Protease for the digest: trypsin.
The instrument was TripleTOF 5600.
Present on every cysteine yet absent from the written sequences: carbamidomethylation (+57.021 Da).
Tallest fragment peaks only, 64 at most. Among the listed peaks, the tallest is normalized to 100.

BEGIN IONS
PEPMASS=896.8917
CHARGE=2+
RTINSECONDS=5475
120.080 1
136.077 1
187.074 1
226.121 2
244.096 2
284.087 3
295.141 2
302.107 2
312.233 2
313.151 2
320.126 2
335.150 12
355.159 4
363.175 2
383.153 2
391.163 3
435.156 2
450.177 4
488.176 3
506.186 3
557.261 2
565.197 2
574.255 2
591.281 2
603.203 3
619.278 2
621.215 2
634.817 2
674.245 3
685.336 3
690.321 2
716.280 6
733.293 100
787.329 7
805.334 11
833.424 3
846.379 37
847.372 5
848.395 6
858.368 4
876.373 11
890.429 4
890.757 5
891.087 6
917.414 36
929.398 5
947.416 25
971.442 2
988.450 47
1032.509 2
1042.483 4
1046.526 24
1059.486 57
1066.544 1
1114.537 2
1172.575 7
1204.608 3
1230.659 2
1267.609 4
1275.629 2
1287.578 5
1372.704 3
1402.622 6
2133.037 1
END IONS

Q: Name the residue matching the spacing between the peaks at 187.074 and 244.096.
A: Subtraction gives 57.022, which matches the residue mass of glycine (G) (57.021).

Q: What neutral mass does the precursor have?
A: 1791.769 Da, i.e. (m/z − 1.00728) × 2.

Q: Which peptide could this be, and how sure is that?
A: DAGFDDLAAALPADDCR - 0.99

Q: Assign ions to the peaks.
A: {"y2": 335.150, "y3": 450.177, "y4": 565.197, "y6": 733.293, "y7": 846.379, "y8": 917.414, "y9": 988.450, "y10": 1059.486, "y11": 1172.575, "y13": 1402.622, "b2": 187.074, "b3": 244.096, "b4": 391.163, "b5": 506.186, "b6": 621.215, "b8": 805.334, "b9": 876.373, "b10": 947.416, "b5-H2O": 488.176, "b6-H2O": 603.203, "b7-H2O": 716.280, "b8-H2O": 787.329, "b9-H2O": 858.368, "b10-H2O": 929.398, "b11-H2O": 1042.483, "internal GFD": 320.126, "imm. F": 120.080}

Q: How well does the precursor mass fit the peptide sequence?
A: From the calculated m/z, 896.8940, an error of -2.5 ppm follows.

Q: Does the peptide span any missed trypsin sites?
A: No missed sites.